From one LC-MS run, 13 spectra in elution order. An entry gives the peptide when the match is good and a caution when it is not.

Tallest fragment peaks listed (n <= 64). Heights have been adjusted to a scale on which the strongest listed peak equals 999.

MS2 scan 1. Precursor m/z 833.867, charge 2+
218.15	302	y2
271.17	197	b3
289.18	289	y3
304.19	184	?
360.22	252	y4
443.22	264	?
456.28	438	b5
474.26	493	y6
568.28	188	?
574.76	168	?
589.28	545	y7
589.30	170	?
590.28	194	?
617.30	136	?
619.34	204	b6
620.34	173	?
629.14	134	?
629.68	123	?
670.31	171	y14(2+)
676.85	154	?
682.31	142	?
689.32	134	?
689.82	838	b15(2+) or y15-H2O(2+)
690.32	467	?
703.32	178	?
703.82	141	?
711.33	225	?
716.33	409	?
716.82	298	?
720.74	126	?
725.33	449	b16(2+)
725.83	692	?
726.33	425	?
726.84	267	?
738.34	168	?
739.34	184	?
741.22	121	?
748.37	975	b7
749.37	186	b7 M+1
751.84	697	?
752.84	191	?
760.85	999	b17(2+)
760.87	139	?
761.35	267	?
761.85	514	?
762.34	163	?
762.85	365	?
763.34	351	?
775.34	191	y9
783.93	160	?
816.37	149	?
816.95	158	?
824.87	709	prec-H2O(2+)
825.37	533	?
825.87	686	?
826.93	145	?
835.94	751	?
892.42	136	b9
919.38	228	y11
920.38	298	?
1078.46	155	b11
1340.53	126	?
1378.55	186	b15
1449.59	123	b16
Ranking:
#1 AAQGKYEGSGEDGGAAAQ	0.99
Bond coverage: 12 of 17
Measured neutral mass: 1665.719 Da

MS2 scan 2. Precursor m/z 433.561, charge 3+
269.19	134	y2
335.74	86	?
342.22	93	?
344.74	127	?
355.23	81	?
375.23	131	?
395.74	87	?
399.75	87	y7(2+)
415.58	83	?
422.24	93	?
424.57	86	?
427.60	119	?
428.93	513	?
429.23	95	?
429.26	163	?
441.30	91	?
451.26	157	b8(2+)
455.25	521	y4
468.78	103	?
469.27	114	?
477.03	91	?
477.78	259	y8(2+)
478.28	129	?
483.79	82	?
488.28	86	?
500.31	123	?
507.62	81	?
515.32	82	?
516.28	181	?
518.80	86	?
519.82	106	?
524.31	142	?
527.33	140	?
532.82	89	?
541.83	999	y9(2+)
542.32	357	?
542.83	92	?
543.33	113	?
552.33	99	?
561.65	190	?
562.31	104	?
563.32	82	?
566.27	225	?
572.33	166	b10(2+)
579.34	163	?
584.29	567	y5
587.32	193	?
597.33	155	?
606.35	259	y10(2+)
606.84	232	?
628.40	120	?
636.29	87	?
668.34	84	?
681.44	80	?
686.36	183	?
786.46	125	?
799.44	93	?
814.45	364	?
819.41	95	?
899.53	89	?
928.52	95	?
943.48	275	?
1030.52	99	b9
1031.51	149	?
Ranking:
#1 SEKRTLEGELH	0.99
Bond coverage: 9 of 10
Measured neutral mass: 1297.661 Da

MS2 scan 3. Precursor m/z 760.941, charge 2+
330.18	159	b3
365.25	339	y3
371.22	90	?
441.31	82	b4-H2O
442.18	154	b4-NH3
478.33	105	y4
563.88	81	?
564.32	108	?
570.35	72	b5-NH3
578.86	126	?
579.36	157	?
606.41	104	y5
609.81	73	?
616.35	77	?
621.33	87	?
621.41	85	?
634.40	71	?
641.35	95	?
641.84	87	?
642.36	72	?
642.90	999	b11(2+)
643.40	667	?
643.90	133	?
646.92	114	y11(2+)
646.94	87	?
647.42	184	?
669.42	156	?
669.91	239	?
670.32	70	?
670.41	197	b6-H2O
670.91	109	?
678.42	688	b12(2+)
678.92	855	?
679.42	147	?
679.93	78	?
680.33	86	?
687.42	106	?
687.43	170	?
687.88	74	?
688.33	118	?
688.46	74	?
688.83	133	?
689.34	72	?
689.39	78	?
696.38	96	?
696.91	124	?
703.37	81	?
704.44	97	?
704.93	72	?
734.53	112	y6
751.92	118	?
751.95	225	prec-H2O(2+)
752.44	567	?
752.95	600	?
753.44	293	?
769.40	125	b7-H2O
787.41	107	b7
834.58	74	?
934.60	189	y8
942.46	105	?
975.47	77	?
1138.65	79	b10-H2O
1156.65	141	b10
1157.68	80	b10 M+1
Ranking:
#1 NNTEKTVKKIKAF	0.99
Bond coverage: 9 of 12
Measured neutral mass: 1519.867 Da

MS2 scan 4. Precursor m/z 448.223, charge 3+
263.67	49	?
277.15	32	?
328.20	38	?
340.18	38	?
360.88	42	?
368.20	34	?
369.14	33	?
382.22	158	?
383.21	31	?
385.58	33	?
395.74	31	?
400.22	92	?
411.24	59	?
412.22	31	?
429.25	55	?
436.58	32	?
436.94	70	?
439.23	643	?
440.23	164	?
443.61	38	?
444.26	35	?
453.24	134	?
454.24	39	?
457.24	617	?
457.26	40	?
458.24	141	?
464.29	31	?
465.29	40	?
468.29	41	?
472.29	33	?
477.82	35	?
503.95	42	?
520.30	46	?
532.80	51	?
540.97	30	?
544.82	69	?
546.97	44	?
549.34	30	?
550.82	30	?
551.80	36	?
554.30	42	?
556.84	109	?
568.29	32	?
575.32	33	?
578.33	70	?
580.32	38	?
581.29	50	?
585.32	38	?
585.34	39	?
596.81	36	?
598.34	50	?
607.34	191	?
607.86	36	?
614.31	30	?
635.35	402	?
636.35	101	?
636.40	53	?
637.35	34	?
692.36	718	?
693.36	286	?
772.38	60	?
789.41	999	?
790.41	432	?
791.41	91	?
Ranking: no reliable match
Measured neutral mass: 1341.647 Da

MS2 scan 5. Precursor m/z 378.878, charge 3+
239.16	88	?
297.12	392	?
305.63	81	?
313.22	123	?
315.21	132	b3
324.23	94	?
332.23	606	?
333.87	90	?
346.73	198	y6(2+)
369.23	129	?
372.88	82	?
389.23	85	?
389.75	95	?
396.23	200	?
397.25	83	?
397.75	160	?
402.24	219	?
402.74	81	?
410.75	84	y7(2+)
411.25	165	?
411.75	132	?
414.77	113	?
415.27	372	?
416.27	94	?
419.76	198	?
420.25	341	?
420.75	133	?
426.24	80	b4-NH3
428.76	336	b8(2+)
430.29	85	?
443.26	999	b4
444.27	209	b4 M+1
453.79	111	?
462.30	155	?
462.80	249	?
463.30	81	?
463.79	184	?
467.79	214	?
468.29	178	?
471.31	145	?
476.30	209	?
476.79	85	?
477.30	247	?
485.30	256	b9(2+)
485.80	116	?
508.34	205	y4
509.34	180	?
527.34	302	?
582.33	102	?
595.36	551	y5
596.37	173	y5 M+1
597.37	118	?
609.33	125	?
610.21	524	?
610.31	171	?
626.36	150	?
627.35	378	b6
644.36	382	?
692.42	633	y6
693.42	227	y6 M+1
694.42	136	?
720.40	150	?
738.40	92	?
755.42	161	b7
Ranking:
#1 ARSQPSKTLF	0.99
Bond coverage: 7 of 9
Measured neutral mass: 1133.612 Da

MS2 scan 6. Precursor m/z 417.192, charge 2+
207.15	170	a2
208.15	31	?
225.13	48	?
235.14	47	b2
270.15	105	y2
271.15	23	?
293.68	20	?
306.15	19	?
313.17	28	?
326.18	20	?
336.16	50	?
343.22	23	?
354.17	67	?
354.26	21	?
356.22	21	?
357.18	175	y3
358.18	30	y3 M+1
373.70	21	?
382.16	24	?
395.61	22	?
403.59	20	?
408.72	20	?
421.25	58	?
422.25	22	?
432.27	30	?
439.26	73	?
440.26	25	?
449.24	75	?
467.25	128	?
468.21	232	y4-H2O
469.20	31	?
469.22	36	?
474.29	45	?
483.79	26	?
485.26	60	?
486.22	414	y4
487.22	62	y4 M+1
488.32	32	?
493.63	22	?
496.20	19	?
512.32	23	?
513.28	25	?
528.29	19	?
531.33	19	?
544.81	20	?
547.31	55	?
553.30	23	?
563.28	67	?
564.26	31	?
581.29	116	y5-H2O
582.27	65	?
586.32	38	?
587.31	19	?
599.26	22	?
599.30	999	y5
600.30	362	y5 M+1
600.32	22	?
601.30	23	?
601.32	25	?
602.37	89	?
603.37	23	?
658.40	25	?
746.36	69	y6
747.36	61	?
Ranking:
#1 SFLESHN	0.95
Bond coverage: 5 of 6
Measured neutral mass: 832.369 Da

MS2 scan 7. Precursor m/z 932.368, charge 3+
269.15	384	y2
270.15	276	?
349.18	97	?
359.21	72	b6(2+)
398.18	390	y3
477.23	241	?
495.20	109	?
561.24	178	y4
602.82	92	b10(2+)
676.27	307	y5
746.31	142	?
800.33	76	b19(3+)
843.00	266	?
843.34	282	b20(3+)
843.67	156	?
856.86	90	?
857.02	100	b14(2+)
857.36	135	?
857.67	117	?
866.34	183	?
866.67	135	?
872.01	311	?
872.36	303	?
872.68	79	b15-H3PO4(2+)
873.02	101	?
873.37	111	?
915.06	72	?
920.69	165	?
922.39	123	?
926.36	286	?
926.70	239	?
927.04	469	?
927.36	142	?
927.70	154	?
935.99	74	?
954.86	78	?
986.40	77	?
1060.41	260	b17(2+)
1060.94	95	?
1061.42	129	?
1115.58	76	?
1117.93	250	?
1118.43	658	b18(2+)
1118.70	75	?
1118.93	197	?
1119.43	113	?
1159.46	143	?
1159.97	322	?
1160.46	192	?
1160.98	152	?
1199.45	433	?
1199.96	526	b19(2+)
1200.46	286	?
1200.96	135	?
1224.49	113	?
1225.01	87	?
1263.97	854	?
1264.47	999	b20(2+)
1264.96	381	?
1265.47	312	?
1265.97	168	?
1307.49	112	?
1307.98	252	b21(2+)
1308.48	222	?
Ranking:
#1 AYQKPEETTRS[+79.9663]PDEEDYDYESY	0.75
Measured neutral mass: 2794.082 Da

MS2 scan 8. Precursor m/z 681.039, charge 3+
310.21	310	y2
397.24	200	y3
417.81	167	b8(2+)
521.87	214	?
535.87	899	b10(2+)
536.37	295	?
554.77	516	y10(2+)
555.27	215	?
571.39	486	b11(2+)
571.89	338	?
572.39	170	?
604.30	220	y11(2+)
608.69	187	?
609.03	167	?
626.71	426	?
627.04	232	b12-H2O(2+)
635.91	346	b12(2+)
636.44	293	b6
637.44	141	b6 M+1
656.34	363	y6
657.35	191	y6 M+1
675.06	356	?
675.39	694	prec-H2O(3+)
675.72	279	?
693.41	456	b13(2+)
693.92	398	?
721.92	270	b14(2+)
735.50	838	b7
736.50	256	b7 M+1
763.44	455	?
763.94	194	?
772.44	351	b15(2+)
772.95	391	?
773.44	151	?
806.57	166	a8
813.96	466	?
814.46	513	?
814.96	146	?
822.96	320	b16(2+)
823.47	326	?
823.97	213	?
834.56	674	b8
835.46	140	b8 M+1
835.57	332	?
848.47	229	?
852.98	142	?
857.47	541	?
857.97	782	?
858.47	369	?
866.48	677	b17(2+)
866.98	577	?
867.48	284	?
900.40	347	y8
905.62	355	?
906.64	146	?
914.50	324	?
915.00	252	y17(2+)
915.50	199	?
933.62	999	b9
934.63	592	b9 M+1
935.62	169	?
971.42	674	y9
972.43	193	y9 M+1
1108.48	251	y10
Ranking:
#1 VLRPGLVVVHAEDGTTSKY	0.99
Bond coverage: 13 of 18
Measured neutral mass: 2040.095 Da

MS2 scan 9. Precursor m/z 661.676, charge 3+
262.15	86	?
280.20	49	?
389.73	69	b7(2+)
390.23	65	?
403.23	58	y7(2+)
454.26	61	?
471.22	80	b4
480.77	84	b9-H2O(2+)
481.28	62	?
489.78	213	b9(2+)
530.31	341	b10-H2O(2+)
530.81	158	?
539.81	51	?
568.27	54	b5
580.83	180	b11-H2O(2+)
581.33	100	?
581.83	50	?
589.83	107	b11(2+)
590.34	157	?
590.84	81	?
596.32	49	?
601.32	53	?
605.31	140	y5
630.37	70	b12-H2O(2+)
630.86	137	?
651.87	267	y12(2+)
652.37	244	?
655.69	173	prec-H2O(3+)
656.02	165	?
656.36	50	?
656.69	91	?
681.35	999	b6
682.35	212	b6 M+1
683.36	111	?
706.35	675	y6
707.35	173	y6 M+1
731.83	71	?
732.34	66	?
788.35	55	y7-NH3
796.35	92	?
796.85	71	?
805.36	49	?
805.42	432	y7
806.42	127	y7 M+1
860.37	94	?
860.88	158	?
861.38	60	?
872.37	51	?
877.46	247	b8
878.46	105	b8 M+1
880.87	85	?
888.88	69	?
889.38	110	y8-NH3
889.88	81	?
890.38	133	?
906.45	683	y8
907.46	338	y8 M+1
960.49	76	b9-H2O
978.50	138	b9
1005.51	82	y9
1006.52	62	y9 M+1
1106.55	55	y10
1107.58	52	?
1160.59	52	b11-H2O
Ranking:
#1 FHGEPIPVTVTVTNNTEK	0.99
Bond coverage: 10 of 17
Measured neutral mass: 1982.006 Da

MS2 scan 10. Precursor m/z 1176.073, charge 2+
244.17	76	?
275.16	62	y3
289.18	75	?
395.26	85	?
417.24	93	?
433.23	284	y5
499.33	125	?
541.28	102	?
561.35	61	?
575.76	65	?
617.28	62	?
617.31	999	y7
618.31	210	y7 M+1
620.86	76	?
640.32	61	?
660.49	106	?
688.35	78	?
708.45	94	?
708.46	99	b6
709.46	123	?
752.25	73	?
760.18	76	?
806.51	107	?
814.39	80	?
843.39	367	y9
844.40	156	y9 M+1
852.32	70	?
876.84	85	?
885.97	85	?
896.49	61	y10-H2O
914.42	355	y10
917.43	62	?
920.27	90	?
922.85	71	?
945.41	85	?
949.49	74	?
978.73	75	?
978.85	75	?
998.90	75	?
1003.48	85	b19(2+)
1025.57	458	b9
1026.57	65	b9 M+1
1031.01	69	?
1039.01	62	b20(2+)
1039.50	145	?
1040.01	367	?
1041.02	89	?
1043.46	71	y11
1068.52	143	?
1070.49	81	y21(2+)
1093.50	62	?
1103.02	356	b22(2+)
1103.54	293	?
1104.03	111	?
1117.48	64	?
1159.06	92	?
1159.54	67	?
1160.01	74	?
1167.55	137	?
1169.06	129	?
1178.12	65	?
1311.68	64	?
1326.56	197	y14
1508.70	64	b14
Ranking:
#1 IVERPLPGYPDAEAPEPSSAGAQ	0.99
Bond coverage: 11 of 22
Measured neutral mass: 2350.131 Da

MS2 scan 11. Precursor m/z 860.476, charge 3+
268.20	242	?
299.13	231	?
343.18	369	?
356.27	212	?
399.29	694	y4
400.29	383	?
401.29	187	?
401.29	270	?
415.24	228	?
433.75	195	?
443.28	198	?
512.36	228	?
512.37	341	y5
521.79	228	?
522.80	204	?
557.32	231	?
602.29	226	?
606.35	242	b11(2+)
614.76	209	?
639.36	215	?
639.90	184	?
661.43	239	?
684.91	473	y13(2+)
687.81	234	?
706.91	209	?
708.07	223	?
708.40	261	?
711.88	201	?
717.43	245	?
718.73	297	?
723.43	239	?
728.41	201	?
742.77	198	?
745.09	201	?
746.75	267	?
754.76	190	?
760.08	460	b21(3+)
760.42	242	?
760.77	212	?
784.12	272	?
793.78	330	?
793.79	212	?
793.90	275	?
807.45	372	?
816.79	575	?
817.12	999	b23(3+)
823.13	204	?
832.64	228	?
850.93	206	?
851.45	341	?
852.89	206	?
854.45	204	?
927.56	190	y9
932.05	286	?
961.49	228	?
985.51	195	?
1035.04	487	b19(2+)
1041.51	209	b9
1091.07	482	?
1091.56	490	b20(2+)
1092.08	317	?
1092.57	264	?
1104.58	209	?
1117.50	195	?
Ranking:
#1 VQERLTQDAVAKANQTKEGLPVAL	0.60
Measured neutral mass: 2578.406 Da

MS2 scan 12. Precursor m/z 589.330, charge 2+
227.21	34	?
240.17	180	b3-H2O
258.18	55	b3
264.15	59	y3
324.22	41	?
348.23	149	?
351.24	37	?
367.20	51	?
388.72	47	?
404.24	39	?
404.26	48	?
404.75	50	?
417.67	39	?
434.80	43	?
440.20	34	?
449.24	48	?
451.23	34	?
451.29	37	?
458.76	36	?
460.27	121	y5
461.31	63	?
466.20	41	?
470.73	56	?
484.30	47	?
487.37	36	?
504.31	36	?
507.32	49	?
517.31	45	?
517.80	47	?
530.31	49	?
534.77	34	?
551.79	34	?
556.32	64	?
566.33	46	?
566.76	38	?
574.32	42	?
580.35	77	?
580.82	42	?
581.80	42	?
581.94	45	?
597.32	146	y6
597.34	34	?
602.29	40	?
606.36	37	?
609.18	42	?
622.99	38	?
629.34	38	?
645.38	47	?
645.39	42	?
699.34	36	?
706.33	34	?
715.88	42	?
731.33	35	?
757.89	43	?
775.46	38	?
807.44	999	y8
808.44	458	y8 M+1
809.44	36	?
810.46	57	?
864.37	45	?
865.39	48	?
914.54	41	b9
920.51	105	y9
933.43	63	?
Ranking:
#1 GSLLPIHPVTSG	0.99
Bond coverage: 5 of 11
Measured neutral mass: 1176.645 Da

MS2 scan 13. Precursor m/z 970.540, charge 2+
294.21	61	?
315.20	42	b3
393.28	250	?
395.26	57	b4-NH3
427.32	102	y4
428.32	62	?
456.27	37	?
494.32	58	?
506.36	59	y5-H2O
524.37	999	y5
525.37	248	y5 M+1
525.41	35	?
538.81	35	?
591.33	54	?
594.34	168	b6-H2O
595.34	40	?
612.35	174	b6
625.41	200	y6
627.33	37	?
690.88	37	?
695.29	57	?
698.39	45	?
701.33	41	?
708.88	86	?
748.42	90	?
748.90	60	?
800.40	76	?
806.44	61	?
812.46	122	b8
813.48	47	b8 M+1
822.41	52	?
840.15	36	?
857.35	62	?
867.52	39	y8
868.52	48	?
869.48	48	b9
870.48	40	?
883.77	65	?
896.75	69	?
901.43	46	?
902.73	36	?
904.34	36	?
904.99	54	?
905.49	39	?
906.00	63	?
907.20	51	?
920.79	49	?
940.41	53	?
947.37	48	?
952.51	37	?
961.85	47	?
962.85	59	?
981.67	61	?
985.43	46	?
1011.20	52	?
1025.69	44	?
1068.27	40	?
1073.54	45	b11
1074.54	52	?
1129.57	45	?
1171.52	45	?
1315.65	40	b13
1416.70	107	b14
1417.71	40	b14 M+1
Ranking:
#1 SVQPTVSLGGFEITPPVVL	0.90
Bond coverage: 8 of 18
Measured neutral mass: 1939.065 Da

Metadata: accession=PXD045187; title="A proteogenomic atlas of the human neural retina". The sample was sourced from Homo sapiens. Sample details: material: neural retina; clinical group: healthy (no visual impairment). Cleaved with chymotrypsin. The spectra were recorded on timsTOF Pro 2. Low-resolution MS/MS; allow 0.5 m/z on fragment masses.